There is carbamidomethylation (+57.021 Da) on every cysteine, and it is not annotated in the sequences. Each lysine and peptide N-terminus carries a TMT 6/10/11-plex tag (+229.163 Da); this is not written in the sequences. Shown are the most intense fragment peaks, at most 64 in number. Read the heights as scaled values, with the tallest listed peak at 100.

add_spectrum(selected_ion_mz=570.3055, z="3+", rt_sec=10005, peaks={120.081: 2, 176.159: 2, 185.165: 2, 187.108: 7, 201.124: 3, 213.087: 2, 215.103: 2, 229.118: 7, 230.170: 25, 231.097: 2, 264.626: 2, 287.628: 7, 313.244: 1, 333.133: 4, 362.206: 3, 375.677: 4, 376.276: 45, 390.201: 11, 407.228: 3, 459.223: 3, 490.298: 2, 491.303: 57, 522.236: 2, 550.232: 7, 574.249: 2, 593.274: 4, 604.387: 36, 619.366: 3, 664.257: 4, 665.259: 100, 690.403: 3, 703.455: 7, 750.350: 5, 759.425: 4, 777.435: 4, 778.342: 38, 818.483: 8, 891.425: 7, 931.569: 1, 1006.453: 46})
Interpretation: CCDILDVLDK (99%)
Molecular formula: C67[13C]8H127N15[15N]2O23S2
Calculated mass: 1707.8941 Da
Share of listed intensity explained: 87%
Bonds covered: 9 of 9
Taxon: Homo sapiens
Termini: one end was not made by the enzyme
Order not fixed by the main ion series: none
Annotated peaks:
mz,ion
376.276,y1 +K
491.303,y2 +D
604.387,y3 +L
703.455,y4 +V
818.483,y5 +D
931.569,y6 +L
390.201,b1 +C
550.232,b2 +C
665.259,b3 +D
778.342,b4 +I
891.425,b5 +L
1006.453,b6 +D
362.206,a1
522.236,a2
750.350,a4
187.108,internal DV-CO
201.124,internal DI-CO
215.103,internal DV
229.118,internal DI
230.170,tag ion

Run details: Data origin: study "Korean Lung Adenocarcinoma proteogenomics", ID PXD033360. Derived from Homo sapiens. The sample: material: lung tissue; clinical group: never-smoker lung adenocarcinoma without EGFR or ALK alteration; extract: tryptic peptides, high-pH reversed-phase fraction, global proteome; fraction: 15. The protease used was trypsin. MS2 spectra: HCD, acquired on Q Exactive.